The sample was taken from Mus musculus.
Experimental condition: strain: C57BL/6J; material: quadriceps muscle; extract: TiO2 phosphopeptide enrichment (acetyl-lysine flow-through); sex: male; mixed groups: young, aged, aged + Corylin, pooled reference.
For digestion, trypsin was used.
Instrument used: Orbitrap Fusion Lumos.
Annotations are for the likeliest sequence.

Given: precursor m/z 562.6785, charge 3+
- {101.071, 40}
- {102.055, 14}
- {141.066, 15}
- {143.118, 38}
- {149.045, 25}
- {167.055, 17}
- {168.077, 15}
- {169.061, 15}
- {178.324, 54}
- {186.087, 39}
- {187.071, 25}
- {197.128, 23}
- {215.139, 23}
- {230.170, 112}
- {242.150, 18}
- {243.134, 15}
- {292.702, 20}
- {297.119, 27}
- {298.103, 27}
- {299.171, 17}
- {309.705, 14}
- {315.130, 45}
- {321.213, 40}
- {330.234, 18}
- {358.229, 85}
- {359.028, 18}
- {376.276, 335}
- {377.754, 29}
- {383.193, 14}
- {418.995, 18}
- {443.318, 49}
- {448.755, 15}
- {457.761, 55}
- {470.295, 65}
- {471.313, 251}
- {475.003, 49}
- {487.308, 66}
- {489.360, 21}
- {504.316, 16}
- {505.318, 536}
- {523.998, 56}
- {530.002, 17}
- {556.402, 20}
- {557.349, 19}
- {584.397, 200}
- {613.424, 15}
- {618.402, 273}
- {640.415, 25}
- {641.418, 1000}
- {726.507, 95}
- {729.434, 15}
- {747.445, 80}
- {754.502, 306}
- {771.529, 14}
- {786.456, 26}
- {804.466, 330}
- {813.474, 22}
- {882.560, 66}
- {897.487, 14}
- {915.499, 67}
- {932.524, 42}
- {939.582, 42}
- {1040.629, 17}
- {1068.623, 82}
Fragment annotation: 101.071 is imm Q; 102.055 is imm E; 169.061 is int GE-H2O; 186.087 is int QG; 187.071 is int GE; 215.139 is int EI-CO; 230.170 is intact tag; 242.150 is int IQ; 243.134 is int EI; 297.119 is int QGE-H2O; 299.171 is int GIQ; 309.705 is y3^2; 315.130 is int QGE; 330.234 is a2; 358.229 is b2; 376.276 is y1; 443.318 is a3; 457.761 is y6-H2O^2; 471.313 is b3; 487.308 is y2-H2O; 505.318 is y2; 556.402 is a4; 584.397 is b4; 613.424 is a5; 618.402 is y3; 641.418 is b5; 726.507 is a6; 729.434 is y4-H2O; 747.445 is y4; 754.502 is b6; 786.456 is y5-H2O; 804.466 is y5; 882.560 is b7; 915.499 is y6-NH3; 932.524 is y6; 939.582 is b8; 1040.629 is a9; 1068.623 is b9
Best match: (+229.16)-GAILGIQGEIQ(+0.98)K(+229.16) - 99%
Error: +0.4 ppm; Cleavages seen: 10 of 11; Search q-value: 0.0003; Protein match: Alpha-actinin-3 (Actn3, O88990); Organism: Mus musculus; Precursor neutral mass: 1685.014 Da